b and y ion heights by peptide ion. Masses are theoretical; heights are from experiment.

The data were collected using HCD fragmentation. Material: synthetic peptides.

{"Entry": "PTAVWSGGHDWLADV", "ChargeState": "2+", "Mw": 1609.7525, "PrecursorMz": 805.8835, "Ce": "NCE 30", "peak_mz": [118.086,199.108,233.113,270.145,304.150,369.213,417.234,504.730,555.293,597.770,603.314,642.325,654.312,689.831,747.344,756.367,855.400,893.426,912.421,969.442,1008.453,1056.474,1194.533,1242.554,1307.617,1341.622,1378.654,1412.659,1513.707], "abundance": [8,50,35,100,7,78,4,66,15,58,4,9,25,9,31,5,6,8,5,13,28,25,20,37,11,15,9,13,5], "assignment": ["y1","b2","y2","b3","y3","b4","y4","b10^2","b5","b11^2","y5","b6","b12^2","b13^2","b14^2","b8","y7","b9","y8","y9","b10","y10","b11","y11","b12","y12","b13","y13","y14"]}

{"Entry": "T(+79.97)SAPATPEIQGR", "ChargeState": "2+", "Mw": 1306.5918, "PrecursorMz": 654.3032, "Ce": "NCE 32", "peak_mz": [175.119,232.140,269.053,340.090,350.193,360.199,400.717,473.283,484.762,520.280,602.326,699.378,800.426,871.463,968.516,1039.553,1126.585], "abundance": [2,2,7,6,9,3,8,4,42,3,2,64,23,12,100,2,3], "assignment": ["y1","y2","b2","b3","y6^2","y3","y7^2","y4","y9^2","y10^2","y5","y6","y7","y8","y9","y10","y11"]}

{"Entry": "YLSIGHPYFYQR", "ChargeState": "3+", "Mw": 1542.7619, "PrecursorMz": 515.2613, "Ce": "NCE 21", "peak_mz": [277.155,364.187,437.216,505.746,534.257,590.799,634.315,690.857,873.425], "abundance": [20,2,4,2,6,5,100,10,5], "assignment": ["b2","b3","y6^2","y7^2","y8^2","y9^2","y10^2","y11^2","y6"]}

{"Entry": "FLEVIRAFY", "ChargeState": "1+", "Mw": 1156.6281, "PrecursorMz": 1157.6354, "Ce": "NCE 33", "peak_mz": [261.160,390.202,489.271,556.288,602.355,669.372,758.456,768.440,829.493,976.561], "abundance": [46,100,63,17,19,10,69,48,19,17], "assignment": ["b2","b3","b4","y4","b5","y5","b6","y6","b7","b8"]}

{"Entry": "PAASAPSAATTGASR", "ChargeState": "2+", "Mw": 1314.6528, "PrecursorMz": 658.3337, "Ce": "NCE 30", "peak_mz": [169.097,240.134,327.166,398.203,459.736,495.256,592.305,663.342,734.379,821.411,918.464,989.501,1076.533,1147.570,1218.607], "abundance": [17,18,14,17,7,3,4,4,3,6,100,13,12,13,4], "assignment": ["b2","b3","b4","b5","y10^2","b6","y6","y7","y8","y9","y10","y11","y12","y13","y14"]}

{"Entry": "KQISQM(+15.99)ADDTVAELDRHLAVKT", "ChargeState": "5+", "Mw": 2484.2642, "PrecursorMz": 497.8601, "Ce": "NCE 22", "peak_mz": [120.066,248.160,257.161,266.179,275.508,293.171,347.229,351.545,366.689,370.245,402.208,412.759,418.238,451.261,457.277,459.721,470.272,484.944,523.286,526.814,561.628,567.758,585.307,591.336,626.854,634.319,676.388,726.912,732.371,784.426,841.939,877.458], "abundance": [4,3,3,1,3,4,2,1,39,23,4,3,11,4,11,1,3,7,23,7,62,5,100,14,49,36,15,9,6,13,10,3], "assignment": ["y1","y2","b2","y5^2","y7^3","b5^2","y3","y9^3","b6^2","b3","b7^2","y7^2","y11^3","y12^3","b4","b8^2","y8^2","y13^3","y14^3","y9^2","y15^3","b10^2","y16^3","y10^2","y11^2","y17^3","y12^2","y13^2","b6","y14^2","y15^2","y16^2"]}

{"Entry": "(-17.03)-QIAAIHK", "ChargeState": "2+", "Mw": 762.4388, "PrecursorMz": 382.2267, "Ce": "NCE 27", "peak_mz": [147.113,225.123,234.650,270.169,284.172,296.160,326.711,367.198,397.256,468.293,480.282,539.330,617.341], "abundance": [21,15,7,81,72,60,6,31,61,79,3,100,5], "assignment": ["y1","b2","y4^2","y5^2","y2","b3","y6^2","b4","y3","y4","b5","y5","b6"]}

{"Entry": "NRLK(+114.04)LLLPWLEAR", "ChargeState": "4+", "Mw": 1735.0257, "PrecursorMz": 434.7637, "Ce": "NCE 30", "peak_mz": [175.119,244.645,246.156,247.157,271.151,313.690,370.232,375.199,384.235,386.211,426.774,483.316,488.283,531.843,624.882,626.373,674.362,739.457,771.415,852.541,884.499,965.625], "abundance": [17,6,47,4,9,5,10,92,6,20,17,20,100,18,8,10,27,16,29,23,3,19], "assignment": ["y1","y4^2","y2","b5^3","b2","b4^2","b5^2","y3","b3","y6^2","b6^2","b7^2","y4","b8^2","b9^2","b4","y5","b5","y6","b6","y7","b7"]}

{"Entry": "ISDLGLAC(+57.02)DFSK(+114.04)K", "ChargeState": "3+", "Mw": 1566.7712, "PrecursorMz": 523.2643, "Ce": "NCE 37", "peak_mz": [147.113,201.123,316.150,389.251,429.234,449.708,476.283,485.227,486.256,541.769,570.279,599.340,623.351,670.377,738.378,898.409,969.446,1082.530,1139.551,1252.635], "abundance": [16,77,55,70,4,11,100,8,54,3,3,17,81,2,82,72,80,17,27,2], "assignment": ["y1","b2","b3","y2","b4","y6^2","y3","y7^2","b5","y8^2","y9^2","b6","y4","b7","y5","y6","y7","y8","y9","y10"]}

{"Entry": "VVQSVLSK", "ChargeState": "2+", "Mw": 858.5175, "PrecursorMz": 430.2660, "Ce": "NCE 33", "peak_mz": [147.113,199.144,234.145,327.203,331.198,347.229,380.732,414.235,446.297,533.329,661.388,760.456], "abundance": [35,46,88,5,2,80,4,6,25,73,100,36], "assignment": ["y1","b2","y2","b3","y6^2","y3","y7^2","b4","y4","y5","y6","y7"]}

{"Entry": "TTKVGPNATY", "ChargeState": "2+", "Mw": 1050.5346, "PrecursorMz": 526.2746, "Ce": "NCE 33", "peak_mz": [182.081,203.103,283.129,331.198,349.695,385.214,430.266,435.738,487.287,565.262,584.340,622.283,698.383,721.352,769.420,849.446,870.468,950.494], "abundance": [100,34,77,12,11,19,30,8,16,11,3,8,26,7,47,41,14,10], "assignment": ["y1","b2","y2","b3","b7^2","b8^2","b4","b9^2","b5","y5","b6","y6","b7","y7","b8","y8","b9","y9"]}